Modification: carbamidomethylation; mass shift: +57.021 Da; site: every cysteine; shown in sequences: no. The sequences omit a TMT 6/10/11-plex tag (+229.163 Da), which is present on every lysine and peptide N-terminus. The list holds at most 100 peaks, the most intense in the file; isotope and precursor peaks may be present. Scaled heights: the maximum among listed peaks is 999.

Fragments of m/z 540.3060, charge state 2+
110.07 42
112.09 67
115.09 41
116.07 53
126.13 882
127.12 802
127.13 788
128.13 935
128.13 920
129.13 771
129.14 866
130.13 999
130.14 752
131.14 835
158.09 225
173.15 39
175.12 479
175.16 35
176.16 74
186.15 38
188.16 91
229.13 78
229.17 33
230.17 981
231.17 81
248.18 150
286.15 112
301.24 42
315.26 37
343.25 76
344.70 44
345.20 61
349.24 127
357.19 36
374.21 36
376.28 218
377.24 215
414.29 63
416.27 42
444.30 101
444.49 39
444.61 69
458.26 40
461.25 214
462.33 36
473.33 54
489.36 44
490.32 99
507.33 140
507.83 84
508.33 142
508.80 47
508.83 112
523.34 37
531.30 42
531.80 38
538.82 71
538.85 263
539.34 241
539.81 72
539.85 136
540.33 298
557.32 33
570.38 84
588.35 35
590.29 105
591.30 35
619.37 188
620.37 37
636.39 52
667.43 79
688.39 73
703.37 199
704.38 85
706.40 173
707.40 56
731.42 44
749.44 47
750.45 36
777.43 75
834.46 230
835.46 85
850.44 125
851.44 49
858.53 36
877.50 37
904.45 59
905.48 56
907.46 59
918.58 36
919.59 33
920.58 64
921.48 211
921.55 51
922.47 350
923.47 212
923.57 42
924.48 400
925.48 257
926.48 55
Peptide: FIESAGAR
Confidence: almost certain
Not ruled out: -
Modifications: only the fixed ones; Bond coverage: 7 of 7; Source protein: Gamma-glutamyl hydrolase (Ggh, Q62867); Residues: 62-69
Annotation: 112.09 (R-NH3 immonium), 126.13 (tag reporter), 127.12 (tag reporter), 127.13 (tag reporter), 128.13 (tag reporter), 128.13 (tag reporter), 129.13 (tag reporter), 129.14 (tag reporter), 130.13 (tag reporter), 130.14 (tag reporter), 131.14 (tag reporter), 158.09 (y1-NH3), 175.12 (y1), 229.13 (y2-NH3), 230.17 (cleaved tag), 231.17 (cleaved tag iso1), 286.15 (y3-NH3), 349.24 (a1), 357.19 (y4-NH3), 374.21 (y4), 377.24 (b1), 461.25 (y5), 462.33 (a2), 490.32 (b2), 531.30 (p-H2O(2+)), 531.80 (p-H2O(2+) iso1), 590.29 (y6), 591.30 (y6 iso1), 619.37 (b3), 620.37 (b3 iso1), 688.39 (b4-H2O), 703.37 (y7), 704.38 (y7 iso1), 706.40 (b4), 707.40 (b4 iso1), 749.44 (a5), 777.43 (b5), 834.46 (b6), 835.46 (b6 iso1)

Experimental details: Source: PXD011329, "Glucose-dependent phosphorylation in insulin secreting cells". The sample is from Rattus norvegicus. Experimental condition: strain: INS-1E; material: cell lysate; medium: Krebs-Ringer bicarbonate HEPES buffer; multiplexed conditions: high glucose 16.7 mM and low glucose 2.5 mM at 5, 30 and 60 min. For digestion, trypsin was used. The mass spectrometer was LTQ Orbitrap Elite.